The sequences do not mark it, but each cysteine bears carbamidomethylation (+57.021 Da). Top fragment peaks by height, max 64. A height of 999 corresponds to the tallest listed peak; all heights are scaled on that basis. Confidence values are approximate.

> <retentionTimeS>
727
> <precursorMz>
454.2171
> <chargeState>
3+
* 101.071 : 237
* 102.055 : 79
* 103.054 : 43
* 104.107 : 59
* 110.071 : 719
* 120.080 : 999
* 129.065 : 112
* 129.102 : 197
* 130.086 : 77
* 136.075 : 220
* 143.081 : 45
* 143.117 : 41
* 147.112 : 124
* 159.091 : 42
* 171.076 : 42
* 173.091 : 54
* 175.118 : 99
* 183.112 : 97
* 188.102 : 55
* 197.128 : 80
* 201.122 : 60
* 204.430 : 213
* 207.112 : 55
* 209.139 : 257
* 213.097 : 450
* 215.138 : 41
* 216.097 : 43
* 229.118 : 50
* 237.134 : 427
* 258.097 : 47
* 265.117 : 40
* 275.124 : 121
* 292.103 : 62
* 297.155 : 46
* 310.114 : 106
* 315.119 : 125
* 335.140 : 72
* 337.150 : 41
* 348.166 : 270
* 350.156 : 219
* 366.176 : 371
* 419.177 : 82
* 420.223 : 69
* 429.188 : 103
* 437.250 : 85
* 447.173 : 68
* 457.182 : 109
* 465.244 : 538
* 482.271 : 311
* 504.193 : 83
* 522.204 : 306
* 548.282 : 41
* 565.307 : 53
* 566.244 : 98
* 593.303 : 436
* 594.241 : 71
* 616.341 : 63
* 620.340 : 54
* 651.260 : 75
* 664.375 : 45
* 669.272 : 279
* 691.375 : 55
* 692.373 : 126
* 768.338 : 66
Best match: HVEVQVFGDHHG (0.99)
Modifications: none; Formula: C60H85N19O18; Monoisotopic mass: 1359.6320 Da; Precursor mass error: -1.9 ppm; Organism: Mus musculus; Measured neutral mass: 1359.629 Da; Peptide ends: one end was not made by the enzyme
Peak identities:
213.10  y2
350.16  y3
522.20  y5
669.27  y6
335.14  y6 2+
768.34  y7
237.13  b2
366.18  b3
465.24  b4
593.30  b5
297.16  b5 2+
692.37  b6
420.22  b7 2+
447.17  y4-H2O
504.19  y5-H2O
651.26  y6-H2O
348.17  b3-H2O
209.14  a2
437.25  a4
565.31  a5
664.38  a6
201.12  int(VE-CO)
229.12  int(VE)
275.12  int(HH)
310.11  int(GDH)
457.18  int(FGDH)
101.07  Imm-Q
102.06  Imm-E
110.07  Imm-H
120.08  Imm-F

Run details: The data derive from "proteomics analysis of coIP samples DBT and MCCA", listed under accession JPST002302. Sample source (organism): Mus musculus. Co-immunoprecipitation proteomics from mouse hearts to examine interaction partners of BCKDH complex component DBT and of MCCA in wild type versus mitolnc-deficient mice. Specific antibody pull-downs are compared with IgG control pull-downs, with three biological replicates per group, each analysed as several runs. The sample: genotype: wild type; treatment: anti-MCCA antibody pull-down. Protease: trypsin. Acquired on Q Exactive with HCD.